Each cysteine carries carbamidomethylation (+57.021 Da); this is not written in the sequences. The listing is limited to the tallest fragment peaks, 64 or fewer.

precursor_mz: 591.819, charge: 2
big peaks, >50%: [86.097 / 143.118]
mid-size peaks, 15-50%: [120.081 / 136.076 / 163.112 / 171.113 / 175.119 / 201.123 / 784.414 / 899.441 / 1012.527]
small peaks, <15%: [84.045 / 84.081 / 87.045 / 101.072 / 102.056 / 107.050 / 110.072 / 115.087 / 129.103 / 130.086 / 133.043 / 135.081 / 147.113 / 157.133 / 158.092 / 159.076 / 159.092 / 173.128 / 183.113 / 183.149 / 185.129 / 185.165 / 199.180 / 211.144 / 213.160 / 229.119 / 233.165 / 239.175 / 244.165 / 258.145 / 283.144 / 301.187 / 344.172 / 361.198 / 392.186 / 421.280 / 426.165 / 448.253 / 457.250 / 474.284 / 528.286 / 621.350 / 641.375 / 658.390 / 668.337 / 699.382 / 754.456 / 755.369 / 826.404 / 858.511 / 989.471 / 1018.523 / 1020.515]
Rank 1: AVLDYFIWR
Confidence: 50%
Close rivals: AVLDYFLWR (prob. 50%)
Fragment assignments under the best match:
86.097,L/I immonium
143.118,a2
171.113,b2
136.076,Y immonium
1012.527,y7
784.414,y5
899.441,y6
120.081,F immonium
175.119,y1
621.350,y4
474.284,y3
361.198,y2
185.165,int(VL-CO)
344.172,y2-NH3
213.160,int(VL)
426.165,int(DYF)
158.092,y1-NH3
159.092,W immonium
Probable second peptide in the scan: DLSAVDALYASGYFGPK (3+), giving y1 147.113, b2 229.119, y2 244.165, y3 301.187, y4 448.253, y6 668.337, y7 755.369, y8 826.404, y9 989.471

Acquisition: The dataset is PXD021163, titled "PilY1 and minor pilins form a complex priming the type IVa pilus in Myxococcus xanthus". Source organism: Myxococcus xanthus DK 1622. The sample: strain: DK1622 derivative. Proteolysis: trypsin. The experiment used Q Exactive as its mass spectrometer.